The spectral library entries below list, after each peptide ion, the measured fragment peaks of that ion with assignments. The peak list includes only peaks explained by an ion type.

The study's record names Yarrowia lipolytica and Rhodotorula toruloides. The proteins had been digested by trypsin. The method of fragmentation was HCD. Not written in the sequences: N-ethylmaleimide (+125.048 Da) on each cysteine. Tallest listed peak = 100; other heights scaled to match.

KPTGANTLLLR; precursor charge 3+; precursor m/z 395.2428
mz 158.091; intensity 7; annotation y(1)-NH3 / mz 175.118; intensity 33; annotation y(1) / mz 199.179; intensity 7; annotation int(LL-CO) / mz 226.154; intensity 7; annotation b(2) / mz 227.175; intensity 4; annotation int(LL) /
mz 271.177; intensity 7; annotation y(2)-NH3 / mz 288.202; intensity 32; annotation y(2) / mz 326.673; intensity 7; annotation b(7)-H2O^2 / mz 327.166; intensity 5; annotation b(7)-NH3^2 / mz 401.287; intensity 100; annotation y(3) /
mz 455.264; intensity 18; annotation b(5) / mz 514.372; intensity 21; annotation y(4) / mz 552.273; intensity 4; annotation b(6)-NH3 / mz 569.305; intensity 20; annotation b(6) / mz 615.414; intensity 7; annotation y(5) /
mz 652.342; intensity 9; annotation b(7)-H2O / mz 670.353; intensity 30; annotation b(7) / mz 783.441; intensity 5; annotation b(8) / mz 839.512; intensity 3; annotation y(8)-H2O / mz 940.561; intensity 3; annotation y(9)-H2O
Reliability: 0.99

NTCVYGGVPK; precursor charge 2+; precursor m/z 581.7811
mz 129.102; intensity 8; annotation y(1)-H2O / mz 136.075; intensity 4; annotation immonium Y / mz 147.113; intensity 10; annotation y(1) / mz 188.103; intensity 44; annotation a(2) / mz 198.087; intensity 4; annotation b(2)-H2O /
mz 216.098; intensity 31; annotation b(2) / mz 226.155; intensity 12; annotation y(2)-H2O / mz 244.166; intensity 89; annotation y(2) / mz 278.114; intensity 5; annotation int(YGG) / mz 300.138; intensity 9; annotation int(CV-CO) /
mz 302.117; intensity 6; annotation int(TC-CO) / mz 312.101; intensity 3; annotation int(TC-H2O) / mz 328.133; intensity 6; annotation int(CV) / mz 330.112; intensity 8; annotation int(TC) / mz 377.183; intensity 5; annotation int(VYGG) /
mz 400.256; intensity 4; annotation y(4) / mz 426.145; intensity 8; annotation b(3)-H2O / mz 427.129; intensity 7; annotation b(3)-NH3 / mz 444.156; intensity 9; annotation b(3) / mz 457.277; intensity 24; annotation y(5) /
mz 474.238; intensity 5; annotation y(8)^2 / mz 524.762; intensity 5; annotation y(9)^2 / mz 526.196; intensity 4; annotation b(4)-NH3 / mz 572.778; intensity 38; annotation p-H2O^2 / mz 573.271; intensity 25; annotation p-NH3^2 /
mz 620.340; intensity 71; annotation y(6) / mz 719.409; intensity 55; annotation y(7) / mz 901.389; intensity 6; annotation b(8)-H2O / mz 902.374; intensity 5; annotation b(8)-NH3 / mz 947.463; intensity 100; annotation y(8) /
mz 1048.511; intensity 6; annotation y(9)
Reliability: 0.99

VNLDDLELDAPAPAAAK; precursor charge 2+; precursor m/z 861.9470
mz 169.097; intensity 16; annotation int(AP) / mz 197.093; intensity 24; annotation b(2)-NH3 / mz 200.138; intensity 14; annotation y(2)-H2O / mz 214.118; intensity 69; annotation b(2) / mz 457.278; intensity 68; annotation y(5) /
mz 625.368; intensity 74; annotation y(7) / mz 696.407; intensity 83; annotation y(8) / mz 799.383; intensity 21; annotation b(7) / mz 811.433; intensity 100; annotation y(9) / mz 924.517; intensity 75; annotation y(10) /
mz 1053.559; intensity 88; annotation y(11) / mz 1166.634; intensity 41; annotation y(12) / mz 1281.663; intensity 22; annotation y(13) / mz 1396.696; intensity 58; annotation y(14)
Reliability: 0.99